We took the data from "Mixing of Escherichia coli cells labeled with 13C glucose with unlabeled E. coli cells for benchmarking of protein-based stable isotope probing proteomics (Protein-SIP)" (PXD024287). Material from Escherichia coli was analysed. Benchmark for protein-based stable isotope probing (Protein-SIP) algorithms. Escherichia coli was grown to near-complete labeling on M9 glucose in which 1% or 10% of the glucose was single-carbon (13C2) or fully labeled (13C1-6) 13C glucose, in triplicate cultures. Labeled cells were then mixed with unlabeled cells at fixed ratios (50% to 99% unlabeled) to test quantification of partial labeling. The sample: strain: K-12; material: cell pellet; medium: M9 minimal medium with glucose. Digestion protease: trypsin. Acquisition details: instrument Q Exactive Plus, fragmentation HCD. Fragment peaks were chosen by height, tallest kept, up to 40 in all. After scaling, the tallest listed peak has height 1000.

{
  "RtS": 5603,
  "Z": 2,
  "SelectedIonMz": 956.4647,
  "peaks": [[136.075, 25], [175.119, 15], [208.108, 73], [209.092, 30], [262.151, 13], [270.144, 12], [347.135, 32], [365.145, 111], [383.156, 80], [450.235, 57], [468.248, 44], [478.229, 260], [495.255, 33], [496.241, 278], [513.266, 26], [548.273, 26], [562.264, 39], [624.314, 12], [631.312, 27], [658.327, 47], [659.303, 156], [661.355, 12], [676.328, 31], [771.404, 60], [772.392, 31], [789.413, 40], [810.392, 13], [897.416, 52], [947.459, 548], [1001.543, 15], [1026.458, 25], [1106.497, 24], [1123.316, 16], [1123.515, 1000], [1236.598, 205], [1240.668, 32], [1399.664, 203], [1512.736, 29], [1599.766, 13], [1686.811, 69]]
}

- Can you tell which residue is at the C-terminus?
  Arginine, i.e. R.

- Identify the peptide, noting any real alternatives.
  {"QPSSLYIPESWQSFSR": "99%"}

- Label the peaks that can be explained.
  1123.515 [y9]; 947.459 [precursor-18^2+]; 496.241 [b5-17]; 1236.598 [y10]; 1399.664 [y11]; 659.303 [b6-17]; 383.156 [b4-17]; 208.108 [b2-18]; 1686.811 [y14]; 771.404 [b7-18]; 897.416 [y7]; 658.327 [b6-18]; 789.413 [b7]; 562.264 [y9^2+]; 495.255 [b5-18]; 772.392 [b7-17]; 676.328 [b6]; 209.092 [b2-17]; 1512.736 [y12]; 548.273 [internal PSSLY]; 513.266 [b5]; 136.075 [Y immonium]; 1026.458 [y8]; 1106.497 [y9-17]; 175.119 [y1]; 262.151 [y2]; 1599.766 [y13]; 810.392 [y6]; 624.314 [y5]; 661.355 [internal PSSLYI]

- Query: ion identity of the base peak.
  Ion: y9. m/z: 1123.515. Corresponds to the last 9 residues (PESWQSFSR), charge 1+.

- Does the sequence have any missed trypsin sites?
  None.